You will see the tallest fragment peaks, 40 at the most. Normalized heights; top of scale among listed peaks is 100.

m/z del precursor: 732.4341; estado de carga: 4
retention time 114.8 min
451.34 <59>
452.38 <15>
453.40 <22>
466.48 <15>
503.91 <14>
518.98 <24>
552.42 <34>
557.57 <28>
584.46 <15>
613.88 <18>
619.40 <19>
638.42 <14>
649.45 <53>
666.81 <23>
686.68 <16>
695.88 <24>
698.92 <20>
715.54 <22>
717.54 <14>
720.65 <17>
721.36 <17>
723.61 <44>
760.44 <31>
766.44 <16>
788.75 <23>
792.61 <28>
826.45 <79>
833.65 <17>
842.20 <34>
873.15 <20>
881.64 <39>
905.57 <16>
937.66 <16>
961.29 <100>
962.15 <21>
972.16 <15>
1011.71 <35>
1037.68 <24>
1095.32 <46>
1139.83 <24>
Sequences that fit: {"(tmtpro)-EVTLALLSLPETHLVTQQPTK(tmtpro)": "high"}
Elemental formula: C120[13C]14H226N28[15N]4O39
Mass error: +1.3 ppm
Matched intensity: 37%
Protein's organism: Homo sapiens
Residues the ladder does not order: E1-L9, P10-V15
What each peak is: {"b15(2+)": 961.29, "y1": 451.34, "y3": 649.45, "b16(2+)": 1011.71, "y2": 552.42, "y12(2+)": 842.20, "b18(2+)": 1139.83, "y5(2+)": 453.40, "y5": 905.57, "y1 13C": 452.38, "y6(2+)": 503.91}

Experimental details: Organism of origin: Homo sapiens. HEK293T cells were subjected to Torin1 treatment or withdrawal of single amino acids, and newly synthesized proteins were labelled with azidohomoalanine, enriched on streptavidin and quantified by TMTpro 16plex. Recorded for this sample: strain: HEK293T; material: cultured cells; extract: AHA-labelled newly synthesized proteins, streptavidin enrichment. The digestion used trypsin. Instrument used: Orbitrap Fusion Lumos. Fragmentation used: CID. Expect fragment mass errors of up to 0.5 m/z.